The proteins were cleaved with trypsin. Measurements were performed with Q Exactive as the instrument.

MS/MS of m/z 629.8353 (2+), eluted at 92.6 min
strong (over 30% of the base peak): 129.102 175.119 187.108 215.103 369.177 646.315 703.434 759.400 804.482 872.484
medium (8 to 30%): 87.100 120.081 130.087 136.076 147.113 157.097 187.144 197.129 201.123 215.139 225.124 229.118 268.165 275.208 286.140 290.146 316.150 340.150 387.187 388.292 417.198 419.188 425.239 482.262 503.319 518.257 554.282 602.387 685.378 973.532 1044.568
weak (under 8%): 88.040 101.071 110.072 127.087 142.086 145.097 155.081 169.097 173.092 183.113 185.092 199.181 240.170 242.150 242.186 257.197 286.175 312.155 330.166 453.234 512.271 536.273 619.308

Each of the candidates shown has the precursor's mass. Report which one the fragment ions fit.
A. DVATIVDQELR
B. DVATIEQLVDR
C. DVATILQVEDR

DVATILQVEDR, listed as C. The counts of b and y ions that match are 8 for A, 9 for B and 12 for C.

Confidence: 0.99
Fragment assignments: y1 (175.119), y2 (290.146), y3 (419.188), y4 (518.257), y5 (646.315), y6 (759.400), y7 (872.484), y8 (973.532), y9 (1044.568), b2 (215.103), b3 (286.140), b4 (387.187), b4-H2O (369.177), b5-H2O (482.262), a1 (88.040), a2 (187.108), AT-CO internal (145.097), AT-H2O internal (155.081), AT internal (173.092), TI-CO internal (187.144), TI-H2O internal (197.129), VE-CO internal (201.123), TI internal (215.139), VE internal (229.118), LQ internal (242.150), ATI-H2O internal (268.165), ATI internal (286.175), Q immonium (101.071)